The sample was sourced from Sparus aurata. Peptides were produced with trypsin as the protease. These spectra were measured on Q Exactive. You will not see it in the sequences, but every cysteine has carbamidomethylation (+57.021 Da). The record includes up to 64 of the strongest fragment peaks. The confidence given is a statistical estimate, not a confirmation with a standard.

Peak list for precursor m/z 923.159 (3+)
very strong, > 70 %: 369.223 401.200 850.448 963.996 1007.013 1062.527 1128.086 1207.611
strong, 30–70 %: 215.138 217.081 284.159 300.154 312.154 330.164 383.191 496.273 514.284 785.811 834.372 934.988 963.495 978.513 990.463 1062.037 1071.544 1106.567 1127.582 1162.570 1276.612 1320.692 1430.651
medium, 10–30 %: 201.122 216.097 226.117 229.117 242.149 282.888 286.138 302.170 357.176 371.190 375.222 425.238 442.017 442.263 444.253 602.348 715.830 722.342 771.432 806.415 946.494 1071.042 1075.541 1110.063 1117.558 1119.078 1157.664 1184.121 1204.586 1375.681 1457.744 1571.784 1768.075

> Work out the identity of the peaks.
201.122,int SL
215.138,int TL
216.097,int QS
217.081,int DT
226.117,int PQ
229.117,int LD
242.149,int IQ
300.154,b3
312.154,int LDT-H2O
330.164,int LDT
369.223,y3
383.191,b4-H2O
401.200,b4
442.263,int LIQS
496.273,b5-H2O
514.284,b5
850.448,y7
934.988,y18 2+
963.495,y19 2+
963.996,y19 2+ isotope
978.513,y9
1007.013,y20 2+
1062.037,y21-H2O 2+
1062.527,y21-NH3 2+
1071.042,y21 2+
1071.544,y21 2+ isotope
1106.567,y11
1119.078,y22-NH3 2+
1127.582,y22 2+
1128.086,y22 2+ isotope
1184.121,y23 2+
1207.611,y12
1320.692,y13
1457.744,y14
1571.784,y15

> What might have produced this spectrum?
ALDTLIQSGPSLNHLTGAGAPQQQPPR
ID confidence: 99%

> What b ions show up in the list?
b3, b4 and b5.